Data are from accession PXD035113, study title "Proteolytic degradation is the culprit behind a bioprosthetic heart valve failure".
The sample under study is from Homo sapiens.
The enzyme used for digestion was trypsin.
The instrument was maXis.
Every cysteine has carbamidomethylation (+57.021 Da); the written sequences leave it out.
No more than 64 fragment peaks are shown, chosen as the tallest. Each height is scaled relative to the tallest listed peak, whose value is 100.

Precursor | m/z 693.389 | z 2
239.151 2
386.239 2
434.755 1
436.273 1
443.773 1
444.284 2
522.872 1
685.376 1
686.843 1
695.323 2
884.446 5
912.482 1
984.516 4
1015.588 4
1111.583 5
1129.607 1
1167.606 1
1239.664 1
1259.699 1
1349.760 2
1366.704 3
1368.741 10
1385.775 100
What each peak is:
- y7^2, 443.773
- y8, 1015.588
- b8, 884.446
- b10, 1111.583
- b11, 1239.664
- y3-NH3, 386.239
- precursor, 1385.775
Putative peptide: ALADEREVVQKK, fairly high, 90%
Modifications: none; Elemental formula: C59H104N18O20; Monoisotopic mass: 1384.7674 Da; Bonds covered: 5 of 11; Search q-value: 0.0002